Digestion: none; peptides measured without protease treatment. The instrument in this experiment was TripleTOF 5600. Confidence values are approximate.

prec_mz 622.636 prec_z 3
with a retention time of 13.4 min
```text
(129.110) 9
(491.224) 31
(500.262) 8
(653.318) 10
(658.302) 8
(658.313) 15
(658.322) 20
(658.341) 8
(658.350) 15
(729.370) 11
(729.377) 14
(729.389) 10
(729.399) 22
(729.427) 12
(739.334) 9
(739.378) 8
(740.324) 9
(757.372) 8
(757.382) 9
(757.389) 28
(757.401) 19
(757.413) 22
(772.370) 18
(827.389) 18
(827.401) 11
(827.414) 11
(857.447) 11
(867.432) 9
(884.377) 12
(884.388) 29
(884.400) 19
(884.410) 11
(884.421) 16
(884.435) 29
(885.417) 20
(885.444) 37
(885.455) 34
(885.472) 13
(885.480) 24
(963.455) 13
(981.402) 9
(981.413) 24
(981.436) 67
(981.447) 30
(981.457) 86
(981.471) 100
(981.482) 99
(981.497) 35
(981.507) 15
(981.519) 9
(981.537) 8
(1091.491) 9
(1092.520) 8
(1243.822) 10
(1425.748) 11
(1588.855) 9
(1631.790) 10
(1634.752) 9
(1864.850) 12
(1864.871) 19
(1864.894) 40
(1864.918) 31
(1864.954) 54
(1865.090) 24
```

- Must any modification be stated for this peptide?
  No, none to report.

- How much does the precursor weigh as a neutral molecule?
  In daltons, 1864.886, from (m/z − 1.00728) × 3.

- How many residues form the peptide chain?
  Its length is 16 residues.

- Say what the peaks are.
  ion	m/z
y4	653.318
y5 +S	740.324
y6 +S	827.389
y7 +G	884.388
y8 +P	981.447
y8^2	491.224
b6	658.313
b7 +V	757.382
b8 +Q	885.444
y8-H2O	963.455
y9-H2O	1091.491
b7-H2O	739.378
b8-H2O	867.432
a7	729.389
a8	857.447
immonium R	129.110

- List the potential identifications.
  LDRDGTVQPGSSYWER
Est. probability: 99%
Runners-up: none found